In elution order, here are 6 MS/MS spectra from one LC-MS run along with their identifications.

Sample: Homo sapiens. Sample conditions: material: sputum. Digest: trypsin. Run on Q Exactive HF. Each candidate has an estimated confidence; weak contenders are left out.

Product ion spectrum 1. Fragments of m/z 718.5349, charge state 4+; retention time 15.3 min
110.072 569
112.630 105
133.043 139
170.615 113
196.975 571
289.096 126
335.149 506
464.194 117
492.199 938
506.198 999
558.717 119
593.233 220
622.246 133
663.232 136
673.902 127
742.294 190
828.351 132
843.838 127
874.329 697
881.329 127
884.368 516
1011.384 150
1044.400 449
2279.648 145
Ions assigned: 110.07 H immonium, 133.04 C(cam) immonium, 289.10 int. C(+57.02)Q, 335.15 y2, 464.19 y3, 506.20 b9^2, 593.23 y4, 622.25 y11^2, 663.23 b5, 742.29 y13-NH3^2, 874.33 b8, 881.33 y15^2, 884.37 y7, 1011.38 b9, 1044.40 y8
Top hit: RC(+57.02)EC(+57.02)GPGGHVTC(+57.02)QEGAAC(+57.02)GPHEEC(+57.02)R [high]

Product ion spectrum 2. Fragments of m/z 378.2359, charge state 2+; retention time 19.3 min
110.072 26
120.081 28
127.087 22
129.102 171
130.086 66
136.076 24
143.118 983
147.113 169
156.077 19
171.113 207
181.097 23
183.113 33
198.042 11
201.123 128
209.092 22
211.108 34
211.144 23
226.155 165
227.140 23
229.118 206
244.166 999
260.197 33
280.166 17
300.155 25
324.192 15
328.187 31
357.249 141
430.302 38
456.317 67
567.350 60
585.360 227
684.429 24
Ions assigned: 129.10 y1-H2O, 130.09 y1-NH3, 143.12 a2, 147.11 y1, 171.11 b2, 201.12 int. VE-CO, 211.11 int. VE-H2O, 211.14 int. LP, 226.16 y2-H2O, 227.14 y2-NH3, 229.12 int. VE, 244.17 y2, 300.16 b3, 328.19 int. VEV, 357.25 y3, 456.32 y4, 567.35 y5-H2O, 585.36 y5, 684.43 y6
Top hit: AVEVLPK [very high]

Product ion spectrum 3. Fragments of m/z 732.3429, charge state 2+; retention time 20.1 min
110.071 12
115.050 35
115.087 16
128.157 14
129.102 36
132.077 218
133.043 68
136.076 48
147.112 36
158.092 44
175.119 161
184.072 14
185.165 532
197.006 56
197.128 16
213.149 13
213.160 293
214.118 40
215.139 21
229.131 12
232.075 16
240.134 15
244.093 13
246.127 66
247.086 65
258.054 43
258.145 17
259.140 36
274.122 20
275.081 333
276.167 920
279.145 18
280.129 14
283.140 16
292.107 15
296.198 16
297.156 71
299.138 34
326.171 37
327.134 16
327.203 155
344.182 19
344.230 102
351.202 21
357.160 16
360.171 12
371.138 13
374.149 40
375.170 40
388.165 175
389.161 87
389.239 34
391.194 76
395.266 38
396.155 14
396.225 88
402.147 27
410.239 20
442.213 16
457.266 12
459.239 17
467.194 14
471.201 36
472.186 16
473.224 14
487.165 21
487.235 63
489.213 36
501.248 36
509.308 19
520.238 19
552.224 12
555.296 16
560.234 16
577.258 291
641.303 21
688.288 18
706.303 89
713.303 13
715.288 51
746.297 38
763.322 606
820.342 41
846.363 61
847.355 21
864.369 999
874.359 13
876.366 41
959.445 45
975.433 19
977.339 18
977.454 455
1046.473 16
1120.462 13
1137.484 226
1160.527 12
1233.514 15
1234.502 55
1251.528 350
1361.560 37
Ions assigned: 133.04 C(cam) immonium, 158.09 y1-NH3, 175.12 y1, 185.17 a2, 197.13 int. LT-H2O, 213.16 b2, 214.12 int. VN, 215.14 int. LT, 244.09 int. GEG, 246.13 int. C(+57.02)L-CO, 247.09 int. NC(+57.02)-CO, 259.14 y2-NH3, 274.12 int. C(+57.02)L, 275.08 int. NC(+57.02), 276.17 y2, 327.20 b3, 357.16 int. C(+57.02)LT-H2O, 374.15 int. VNC(+57.02), 375.17 int. C(+57.02)LT, 388.17 int. NC(+57.02)L, 391.19 y3, 459.24 a4, 487.24 b4, 489.21 int. NC(+57.02)LT, 520.24 y4, 560.23 y5-NH3, 577.26 y5, 688.29 y6-H2O, 706.30 y6, 746.30 y7-NH3, 763.32 y7, 846.36 y8-H2O, 864.37 y8, 959.45 y9-H2O, 977.45 y9, 1120.46 y10-NH3, 1137.48 y10, 1233.51 y11-H2O, 1234.50 y11-NH3, 1251.53 y11
Top hit: LVNC(+57.02)LTGEGEDTR [very high]

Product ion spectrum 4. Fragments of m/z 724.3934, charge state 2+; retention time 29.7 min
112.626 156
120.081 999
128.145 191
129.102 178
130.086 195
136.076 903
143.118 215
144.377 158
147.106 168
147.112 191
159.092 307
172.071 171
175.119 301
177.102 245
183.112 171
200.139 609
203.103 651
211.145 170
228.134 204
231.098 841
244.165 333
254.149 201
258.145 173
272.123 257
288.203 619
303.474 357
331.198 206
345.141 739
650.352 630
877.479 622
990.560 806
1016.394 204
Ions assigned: 120.08 F immonium, 129.10 y1-H2O, 130.09 y1-NH3, 147.11 y1, 200.14 int. NL-CO, 203.10 a2, 228.13 int. NL, 231.10 b2, 244.17 y2, 331.20 y3, 345.14 b3, 650.35 y6, 877.48 y8, 990.56 y9
Top hit: TENLLNIFATSPK [very high]

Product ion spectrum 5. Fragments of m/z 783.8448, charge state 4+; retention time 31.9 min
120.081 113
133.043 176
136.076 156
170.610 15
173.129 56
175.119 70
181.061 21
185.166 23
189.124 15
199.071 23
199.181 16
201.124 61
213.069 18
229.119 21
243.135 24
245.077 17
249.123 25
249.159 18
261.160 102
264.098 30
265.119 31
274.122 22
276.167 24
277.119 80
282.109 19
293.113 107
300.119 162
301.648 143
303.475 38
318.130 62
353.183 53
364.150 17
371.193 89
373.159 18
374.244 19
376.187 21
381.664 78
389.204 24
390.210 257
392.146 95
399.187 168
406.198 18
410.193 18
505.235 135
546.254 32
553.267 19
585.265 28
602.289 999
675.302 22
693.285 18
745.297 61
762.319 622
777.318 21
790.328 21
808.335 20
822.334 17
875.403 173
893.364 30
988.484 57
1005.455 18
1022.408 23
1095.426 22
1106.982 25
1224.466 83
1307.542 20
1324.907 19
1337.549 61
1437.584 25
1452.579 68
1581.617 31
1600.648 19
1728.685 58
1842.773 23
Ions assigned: 120.08 F immonium, 133.04 C(cam) immonium, 136.08 Y immonium, 173.13 int. TV-CO, 175.12 y1, 199.07 b2-H2O, 201.12 int. TV, 229.12 int. DL, 243.14 int. EL, 245.08 int. ED, 249.12 int. FE-CO, 265.12 int. EY-CO, 274.12 int. LC(+57.02), 276.17 y2, 277.12 int. FE, 293.11 int. EY, 300.12 b3-H2O, 301.65 y5^2, 318.13 b3, 376.19 int. VFE, 381.66 y6^2, 390.21 y3, 392.15 int. FED, 399.19 b4-H2O, 406.20 int. YEL, 505.24 y4, 546.25 b5-H2O, 585.27 y5-NH3, 602.29 y5, 675.30 b6-H2O, 745.30 y6-NH3, 762.32 y6, 790.33 b7-H2O, 808.34 b7, 875.40 y7, 988.48 y8, 1005.46 y16^2
Top hit: ESTVFEDLSDEAERDEYELLC(+57.02)PDNTR [high]

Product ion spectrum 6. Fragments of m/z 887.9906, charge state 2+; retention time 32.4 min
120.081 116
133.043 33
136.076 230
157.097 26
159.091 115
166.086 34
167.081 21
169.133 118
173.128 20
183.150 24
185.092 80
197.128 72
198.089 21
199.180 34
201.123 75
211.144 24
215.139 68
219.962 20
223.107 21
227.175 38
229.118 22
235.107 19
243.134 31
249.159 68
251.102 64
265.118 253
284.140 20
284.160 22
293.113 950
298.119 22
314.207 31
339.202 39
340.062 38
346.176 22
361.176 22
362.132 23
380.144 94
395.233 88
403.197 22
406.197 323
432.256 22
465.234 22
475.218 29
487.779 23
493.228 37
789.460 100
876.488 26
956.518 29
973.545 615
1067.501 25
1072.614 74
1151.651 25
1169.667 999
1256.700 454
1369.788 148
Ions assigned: 120.08 F immonium, 136.08 Y immonium, 157.10 int. SP-CO, 167.08 int. SP-H2O, 169.13 int. PV-CO, 173.13 int. LS-CO, 183.15 int. PL-CO, 185.09 int. SP, 197.13 int. PV, 199.18 int. IL-CO, 201.12 int. LS, 211.14 int. PL, 215.14 int. EI-CO, 227.18 int. IL, 235.11 int. FS, 243.13 int. EI, 265.12 a2, 284.16 int. SPV, 293.11 b2, 314.21 int. ILS, 406.20 b3, 432.26 y4, 789.46 y7, 876.49 y8, 956.52 y9-NH3, 973.55 y9, 1072.61 y10, 1151.65 y11-H2O, 1169.67 y11, 1256.70 y12, 1369.79 y13
Top hit: YEILSPVPSPLFSIGR [very high]